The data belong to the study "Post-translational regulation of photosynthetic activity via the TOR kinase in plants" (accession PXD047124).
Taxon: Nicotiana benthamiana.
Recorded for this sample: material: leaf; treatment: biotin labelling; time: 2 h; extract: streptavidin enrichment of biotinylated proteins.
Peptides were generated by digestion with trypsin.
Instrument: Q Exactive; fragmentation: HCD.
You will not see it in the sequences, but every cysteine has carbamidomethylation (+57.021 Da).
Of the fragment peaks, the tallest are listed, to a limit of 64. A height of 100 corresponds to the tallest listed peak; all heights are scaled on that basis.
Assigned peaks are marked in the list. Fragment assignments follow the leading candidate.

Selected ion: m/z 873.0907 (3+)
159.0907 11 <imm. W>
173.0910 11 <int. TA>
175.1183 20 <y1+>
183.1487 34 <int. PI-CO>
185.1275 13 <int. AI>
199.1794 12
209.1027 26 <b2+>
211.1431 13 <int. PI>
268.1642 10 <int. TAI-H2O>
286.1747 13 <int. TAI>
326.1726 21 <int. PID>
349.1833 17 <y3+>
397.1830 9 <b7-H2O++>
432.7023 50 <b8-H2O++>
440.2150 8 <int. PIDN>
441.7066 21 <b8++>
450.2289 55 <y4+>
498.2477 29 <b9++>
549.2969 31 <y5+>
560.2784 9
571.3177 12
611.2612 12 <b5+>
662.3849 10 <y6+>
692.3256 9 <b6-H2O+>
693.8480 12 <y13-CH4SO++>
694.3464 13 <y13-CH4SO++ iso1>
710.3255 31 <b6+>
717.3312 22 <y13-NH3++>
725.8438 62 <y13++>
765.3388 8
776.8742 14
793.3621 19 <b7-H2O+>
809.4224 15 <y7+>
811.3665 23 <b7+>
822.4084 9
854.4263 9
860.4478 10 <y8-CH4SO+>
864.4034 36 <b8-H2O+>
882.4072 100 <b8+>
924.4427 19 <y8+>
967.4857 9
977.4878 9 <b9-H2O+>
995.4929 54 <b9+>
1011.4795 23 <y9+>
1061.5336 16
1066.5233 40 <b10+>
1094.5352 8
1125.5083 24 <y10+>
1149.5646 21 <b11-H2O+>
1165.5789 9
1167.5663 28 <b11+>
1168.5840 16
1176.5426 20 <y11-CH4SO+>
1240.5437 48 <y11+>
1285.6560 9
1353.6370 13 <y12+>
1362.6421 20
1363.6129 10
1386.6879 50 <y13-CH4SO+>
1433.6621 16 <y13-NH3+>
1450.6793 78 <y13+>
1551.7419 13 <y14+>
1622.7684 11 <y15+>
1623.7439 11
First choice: AHTDWVTAIATPIDNSDM[Oxidation]IVTSSR (prob. 99%)
Mods: oxidation on M18
Calculated mass: 2616.2490 Da
Error: +0.5 ppm
Share of listed intensity explained: 87%
Cleavages seen: 19 of 23
Precursor neutral mass: 2616.250 Da